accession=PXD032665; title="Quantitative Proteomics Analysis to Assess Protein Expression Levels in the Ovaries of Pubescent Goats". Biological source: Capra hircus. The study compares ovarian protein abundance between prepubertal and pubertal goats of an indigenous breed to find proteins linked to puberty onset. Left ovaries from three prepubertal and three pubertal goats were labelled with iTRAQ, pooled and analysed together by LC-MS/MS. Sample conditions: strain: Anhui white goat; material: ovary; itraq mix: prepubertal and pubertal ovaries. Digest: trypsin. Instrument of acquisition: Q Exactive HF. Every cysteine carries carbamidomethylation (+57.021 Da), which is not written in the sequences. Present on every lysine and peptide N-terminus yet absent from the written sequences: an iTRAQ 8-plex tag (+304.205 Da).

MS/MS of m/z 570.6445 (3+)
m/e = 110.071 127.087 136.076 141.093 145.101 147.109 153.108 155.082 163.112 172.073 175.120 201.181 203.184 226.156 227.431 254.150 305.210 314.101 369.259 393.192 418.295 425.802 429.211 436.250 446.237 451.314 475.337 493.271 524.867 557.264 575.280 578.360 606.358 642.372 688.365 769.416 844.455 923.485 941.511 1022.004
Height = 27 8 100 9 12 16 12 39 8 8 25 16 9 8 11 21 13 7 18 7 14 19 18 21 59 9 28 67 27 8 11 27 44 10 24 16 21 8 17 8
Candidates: {"MGLYPGVLEPSSR": "very strong"}
PTMs: only the fixed ones | Theoretical neutral mass: 1708.9125 Da | Precursor error: -0.5 ppm | Intensity explained: 64% | Bonds covered: 10 of 12 | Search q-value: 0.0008 | Neutral mass: 1708.912 Da
Fragment ions: y1 (175.120); y4 (446.237); y5 (575.280); y6 (688.365); y8 (844.455); y9 (941.511); b1 (436.250); b2 (493.271); b3 (606.358); b4 (769.416); b6 (923.485); y4-NH3 (429.211); y5-H2O (557.264); a3 (578.360); int PG-CO (127.087); int PG (155.082); int PGV (254.150); immonium Y (136.076)